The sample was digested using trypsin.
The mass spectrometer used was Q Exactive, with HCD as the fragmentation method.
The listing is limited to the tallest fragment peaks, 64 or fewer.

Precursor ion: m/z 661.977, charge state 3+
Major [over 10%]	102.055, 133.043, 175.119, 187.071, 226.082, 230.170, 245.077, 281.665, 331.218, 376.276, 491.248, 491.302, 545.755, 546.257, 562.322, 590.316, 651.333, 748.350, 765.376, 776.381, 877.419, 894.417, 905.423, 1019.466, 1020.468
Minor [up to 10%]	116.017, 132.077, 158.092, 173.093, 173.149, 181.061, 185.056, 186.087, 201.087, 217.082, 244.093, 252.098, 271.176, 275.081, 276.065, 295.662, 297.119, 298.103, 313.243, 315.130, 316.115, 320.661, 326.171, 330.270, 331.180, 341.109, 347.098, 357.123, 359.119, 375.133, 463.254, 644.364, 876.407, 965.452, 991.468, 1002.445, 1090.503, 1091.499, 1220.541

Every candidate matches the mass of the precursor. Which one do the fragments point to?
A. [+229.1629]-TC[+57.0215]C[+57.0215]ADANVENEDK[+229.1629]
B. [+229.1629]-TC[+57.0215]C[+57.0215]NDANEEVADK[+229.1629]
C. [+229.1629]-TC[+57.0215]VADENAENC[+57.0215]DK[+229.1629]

[+229.1629]-TC[+57.0215]VADENAENC[+57.0215]DK[+229.1629], listed as C.

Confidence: 0.99
Ion assignments:
mz,ion
102.06,immonium E
133.04,immonium C(cam)
158.09,internal-NA-CO
173.09,internal-AE-CO
186.09,internal-NA
187.07,internal-AD
201.09,internal-AE
217.08,internal-DE-CO
226.08,internal-EN-H2O
230.17,intact tag
244.09,internal-EN
245.08,internal-DE
275.08,internal-NC[+57.0215]
276.07,internal-C[+57.0215]D
297.12,internal-ENA-H2O
298.10,internal-ADE-H2O
315.13,internal-ENA
316.12,internal-ADE
326.17,y3++
331.22,b1+
341.11,internal-DEN-H2O
359.12,internal-DEN
376.28,y1+
463.25,a2+
491.25,b2+
491.30,y2+
562.32,a3+
590.32,b3+
651.33,y3+
748.35,y4-NH3+
765.38,y4+
776.38,b5+
876.41,y5-H2O+
894.42,y5+
905.42,b6+
965.45,y6+
991.47,a7+
1002.45,b7-NH3+
1019.47,b7+
1090.50,b8+
1091.50,b8+ 13C